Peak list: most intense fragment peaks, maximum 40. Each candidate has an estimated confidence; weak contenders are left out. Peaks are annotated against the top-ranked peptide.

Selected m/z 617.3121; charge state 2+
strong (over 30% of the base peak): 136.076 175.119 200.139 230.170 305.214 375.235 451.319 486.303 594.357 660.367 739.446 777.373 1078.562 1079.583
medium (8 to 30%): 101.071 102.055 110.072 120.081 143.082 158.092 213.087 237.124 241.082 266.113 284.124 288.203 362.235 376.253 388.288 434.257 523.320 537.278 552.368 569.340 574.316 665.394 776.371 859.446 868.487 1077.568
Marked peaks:
  102.06 imm E
  158.09 y1-NH3
  175.12 y1
  284.12 b3-H2O
  486.30 y4
  569.34 y5-CH4SO
  739.45 y7-CH4SO
  868.49 y8-CH4SO
Candidates, best first:
  [Acetyl]-ASTEGLM[Oxidation]PITR (prob. 0.60)
Measured neutral mass: 1232.610 Da

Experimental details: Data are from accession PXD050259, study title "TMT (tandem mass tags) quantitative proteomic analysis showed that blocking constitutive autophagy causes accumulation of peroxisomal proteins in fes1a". organism=Arabidopsis thaliana. Proteolytic enzyme: trypsin. Fragmentation: HCD; instrument: Q Exactive HF.